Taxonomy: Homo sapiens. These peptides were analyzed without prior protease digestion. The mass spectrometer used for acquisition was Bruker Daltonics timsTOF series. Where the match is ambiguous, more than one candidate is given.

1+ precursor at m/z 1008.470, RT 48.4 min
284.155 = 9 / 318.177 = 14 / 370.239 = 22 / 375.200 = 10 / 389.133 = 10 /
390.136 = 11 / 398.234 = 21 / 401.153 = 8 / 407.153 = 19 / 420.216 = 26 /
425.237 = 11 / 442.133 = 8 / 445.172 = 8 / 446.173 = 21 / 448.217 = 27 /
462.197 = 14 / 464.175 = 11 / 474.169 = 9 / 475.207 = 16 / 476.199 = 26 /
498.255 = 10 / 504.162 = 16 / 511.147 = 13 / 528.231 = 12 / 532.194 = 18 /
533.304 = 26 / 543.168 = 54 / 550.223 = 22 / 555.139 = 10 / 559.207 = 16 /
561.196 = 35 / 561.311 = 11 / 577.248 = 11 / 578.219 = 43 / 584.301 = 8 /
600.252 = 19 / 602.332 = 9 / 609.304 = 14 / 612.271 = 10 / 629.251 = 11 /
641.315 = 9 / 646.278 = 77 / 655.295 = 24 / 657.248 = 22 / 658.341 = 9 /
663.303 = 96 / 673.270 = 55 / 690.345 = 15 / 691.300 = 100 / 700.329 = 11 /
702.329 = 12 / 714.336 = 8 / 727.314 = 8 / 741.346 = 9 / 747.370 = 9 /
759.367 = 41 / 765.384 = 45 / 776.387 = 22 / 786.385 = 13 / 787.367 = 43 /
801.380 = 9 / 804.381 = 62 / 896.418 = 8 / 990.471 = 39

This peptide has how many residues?
Number of residues: 9.

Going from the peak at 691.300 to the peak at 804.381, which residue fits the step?
The step is 113.081; leucine or isoleucine (L/I) has residue mass 113.084 and matches it.

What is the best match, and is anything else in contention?
  NEYGGGLLW (prob. 99%)

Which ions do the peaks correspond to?
y2 +LW (318.177), y6 (602.332), y7 +Y (765.384), b3 +NEY (407.153), b4 +G (464.175), b6 +GG (578.219), b7 +L (691.300), b8 +L (804.381), b4-H2O (446.173), b5-NH3 (504.162), b6-NH3 (561.196), b8-H2O (786.385), b8-NH3 (787.367), a6 (550.223), a7 (663.303), a8 (776.387), p-H2O (990.471)

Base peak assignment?
Assignment for m/z 691.300: b7, i.e. the first 7 residues (NEYGGGL), charge 1+.

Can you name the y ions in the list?
y2, y6 and y7.

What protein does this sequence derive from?
Trimethylguanosine synthase (TGS1, Q96RS0), residues 203 to 211.